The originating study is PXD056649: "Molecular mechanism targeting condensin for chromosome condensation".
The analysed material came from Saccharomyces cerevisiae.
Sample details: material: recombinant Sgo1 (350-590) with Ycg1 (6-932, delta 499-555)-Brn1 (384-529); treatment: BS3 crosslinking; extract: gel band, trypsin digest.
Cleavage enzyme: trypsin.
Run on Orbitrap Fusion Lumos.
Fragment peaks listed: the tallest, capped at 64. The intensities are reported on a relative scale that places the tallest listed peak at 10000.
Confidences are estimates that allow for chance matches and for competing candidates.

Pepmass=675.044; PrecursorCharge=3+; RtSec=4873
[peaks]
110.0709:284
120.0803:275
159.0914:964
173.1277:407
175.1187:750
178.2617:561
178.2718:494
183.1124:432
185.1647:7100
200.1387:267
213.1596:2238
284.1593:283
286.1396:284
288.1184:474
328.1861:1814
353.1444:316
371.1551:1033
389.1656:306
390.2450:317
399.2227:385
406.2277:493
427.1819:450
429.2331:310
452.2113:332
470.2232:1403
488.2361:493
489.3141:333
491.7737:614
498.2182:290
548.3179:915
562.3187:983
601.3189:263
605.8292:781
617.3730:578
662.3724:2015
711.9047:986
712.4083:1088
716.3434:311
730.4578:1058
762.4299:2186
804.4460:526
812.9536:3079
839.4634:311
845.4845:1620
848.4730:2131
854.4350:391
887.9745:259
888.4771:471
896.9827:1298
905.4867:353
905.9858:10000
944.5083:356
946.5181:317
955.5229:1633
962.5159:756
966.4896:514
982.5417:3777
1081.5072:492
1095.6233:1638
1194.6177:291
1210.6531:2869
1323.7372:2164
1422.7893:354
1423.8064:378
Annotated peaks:
175.12	y1 +R
390.25	y3 +SK
489.31	y4 +V
617.37	y5 +Q
730.46	y6 +L
845.48	y7 +D
982.54	y8 +H
491.77	y8²⁺
1095.62	y9 +I
548.32	y9²⁺
1210.65	y10 +D
605.83	y10²⁺
1323.74	y11 +I
662.37	y11²⁺
711.90	y12²⁺ +V
762.43	y13²⁺ +T
812.95	y14²⁺ +T
848.47	y15²⁺ +A
905.99	y16²⁺ +D
955.52	y17²⁺ +V
213.16	b2 +LV
328.19	b3 +D
399.22	b4 +A
601.32	b6 +TT
804.45	y14-NH3²⁺
839.46	y15-H2O²⁺
896.98	y16-H2O²⁺
946.52	y17-H2O²⁺
185.16	a2
286.14	internal VDA
288.12	internal DAT
389.17	internal DATT
429.23	internal TVID
110.07	Imm-H
712.41	y12²⁺ isotope
Potential peptides:
1. LVDATTVIDIHDLQVSKR: confident, 99%
Calculated monoisotopic mass: 2022.1110 Da
Share of listed intensity explained: 80%
Cleavages seen: 16 of 17
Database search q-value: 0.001
Protein match: Shugoshin (SGO1, Q08490)
Position in protein: 394-411
Protein's organism: Saccharomyces cerevisiae
Precursor neutral mass: 2022.110 Da
Stretches of unproven order: S16-K17